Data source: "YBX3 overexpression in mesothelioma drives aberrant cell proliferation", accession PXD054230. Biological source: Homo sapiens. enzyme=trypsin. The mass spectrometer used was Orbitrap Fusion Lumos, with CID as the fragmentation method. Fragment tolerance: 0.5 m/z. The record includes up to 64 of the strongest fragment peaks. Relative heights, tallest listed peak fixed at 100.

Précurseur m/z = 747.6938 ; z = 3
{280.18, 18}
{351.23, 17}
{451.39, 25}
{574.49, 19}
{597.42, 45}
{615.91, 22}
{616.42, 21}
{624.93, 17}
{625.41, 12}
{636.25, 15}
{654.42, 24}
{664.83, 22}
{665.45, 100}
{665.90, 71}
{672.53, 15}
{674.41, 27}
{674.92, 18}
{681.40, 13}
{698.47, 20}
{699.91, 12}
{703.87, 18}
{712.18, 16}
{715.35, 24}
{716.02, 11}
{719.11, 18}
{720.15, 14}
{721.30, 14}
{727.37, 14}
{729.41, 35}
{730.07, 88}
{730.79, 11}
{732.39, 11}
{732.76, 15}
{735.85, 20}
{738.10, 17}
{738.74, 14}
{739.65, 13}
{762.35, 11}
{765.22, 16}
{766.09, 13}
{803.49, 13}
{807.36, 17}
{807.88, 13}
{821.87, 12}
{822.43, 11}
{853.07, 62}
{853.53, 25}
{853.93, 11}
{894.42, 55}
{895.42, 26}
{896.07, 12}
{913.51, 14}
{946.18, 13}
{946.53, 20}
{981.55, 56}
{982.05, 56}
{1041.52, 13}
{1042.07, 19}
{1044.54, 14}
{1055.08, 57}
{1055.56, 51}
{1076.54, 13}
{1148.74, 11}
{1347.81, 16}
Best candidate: [TMTpro]-GFGFVTYATVEEVDAAM[Oxidation]N 90%
PTMs: a TMTpro tag on the N-terminus and oxidation on M17
Molecular formula: C94[13C]7H150N20[15N]2O33S
Theoretical neutral mass: 2240.0632 Da
Backbone bonds with an ion: 10 of 17
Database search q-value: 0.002
Observed mass: 2240.060 Da
Peak assignments: 280.18 = y2 | 351.23 = y3 | 615.91 = b9-H2O++ | 624.93 = b9++ | 636.25 = y6 | 665.45 = b10-H2O++ | 674.41 = b10++ | 730.07 = b11-H2O++ | 738.74 = b11++ | 765.22 = y7 | 803.49 = b12++ | 853.07 = b13++ | 894.42 = y8 | 895.42 = y8 isotope | 913.51 = b6 | 946.18 = b15++ | 981.55 = b16++ | 1055.08 = b17++ | 1076.54 = b7 | 1347.81 = b10